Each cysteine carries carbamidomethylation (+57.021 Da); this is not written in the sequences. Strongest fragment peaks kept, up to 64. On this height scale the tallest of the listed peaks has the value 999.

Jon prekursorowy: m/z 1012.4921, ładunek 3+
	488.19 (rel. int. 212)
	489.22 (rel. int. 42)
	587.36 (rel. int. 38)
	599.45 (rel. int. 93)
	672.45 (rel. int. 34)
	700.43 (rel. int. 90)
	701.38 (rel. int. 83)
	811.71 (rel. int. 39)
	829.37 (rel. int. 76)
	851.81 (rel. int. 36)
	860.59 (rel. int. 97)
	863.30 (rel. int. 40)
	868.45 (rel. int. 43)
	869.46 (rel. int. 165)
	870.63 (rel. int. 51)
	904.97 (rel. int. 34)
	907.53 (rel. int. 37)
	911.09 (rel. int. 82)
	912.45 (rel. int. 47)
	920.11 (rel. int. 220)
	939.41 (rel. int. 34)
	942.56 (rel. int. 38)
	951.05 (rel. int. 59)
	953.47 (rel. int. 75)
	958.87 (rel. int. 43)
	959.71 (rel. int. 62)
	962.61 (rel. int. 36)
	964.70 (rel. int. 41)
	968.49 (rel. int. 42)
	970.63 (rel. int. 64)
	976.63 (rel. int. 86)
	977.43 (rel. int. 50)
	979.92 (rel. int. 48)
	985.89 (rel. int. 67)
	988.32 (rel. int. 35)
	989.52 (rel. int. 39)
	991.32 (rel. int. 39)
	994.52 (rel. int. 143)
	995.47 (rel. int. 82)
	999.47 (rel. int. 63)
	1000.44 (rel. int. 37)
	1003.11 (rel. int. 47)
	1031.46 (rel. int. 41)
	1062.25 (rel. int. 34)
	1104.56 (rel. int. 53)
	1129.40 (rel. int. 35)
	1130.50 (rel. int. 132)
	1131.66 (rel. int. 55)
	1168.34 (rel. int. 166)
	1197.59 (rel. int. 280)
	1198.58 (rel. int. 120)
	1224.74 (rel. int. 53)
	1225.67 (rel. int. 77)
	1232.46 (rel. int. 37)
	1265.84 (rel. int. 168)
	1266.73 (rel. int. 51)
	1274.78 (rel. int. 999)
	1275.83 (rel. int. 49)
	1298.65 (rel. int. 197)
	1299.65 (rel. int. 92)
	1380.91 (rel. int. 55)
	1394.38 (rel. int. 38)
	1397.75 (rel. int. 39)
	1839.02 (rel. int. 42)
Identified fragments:
| m/z | ion |
|---|---|
| 488.19 | y4 |
| 829.37 | y7 +QNV |
| 942.56 | y8 +L |
| 999.47 | y9 +G |
| 1197.59 | y11 +PT |
| 599.45 | y11^2 |
| 1298.65 | y12 +T |
| 1397.75 | y13 +V |
| 953.47 | y17^2 |
| 1003.11 | y18^2 +V |
| 700.43 | b6 |
| 1031.46 | b9 +PYA |
| 1130.50 | b10 +V |
| 869.46 | b15^2 |
| 920.11 | b16^2 +T |
| 968.49 | b17^2 +P |
| 1274.78 | b23^2 |
| 860.59 | b15-H2O^2 |
| 911.09 | b16-H2O^2 |
| 1265.84 | b23-H2O^2 |
| 1168.34 | b21^2 or y21^2 |
| 489.22 | y4 13C |
| 1000.44 | y9 13C |
| 1131.66 | b10 13C |
| 1198.58 | y11 13C |
| 1299.65 | y12 13C |
Call: SDIDRIPYAVCTCSVTPTGLQNVPDTR
Match probability: 0.99
Chemical formula: C127H207N37O45S2; Precursor mass error: +1.9 ppm; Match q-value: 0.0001; Order taken from the database: S1-I6, P7-A9, C11-S14, Q21-V23, P24-R27

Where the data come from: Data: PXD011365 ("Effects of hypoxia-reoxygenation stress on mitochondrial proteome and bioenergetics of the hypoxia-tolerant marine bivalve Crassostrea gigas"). The origin of the sample is Magallana gigas. Digestion was done with trypsin. For these spectra the fragmentation method was CID. Expect fragment mass errors of up to 0.5 m/z.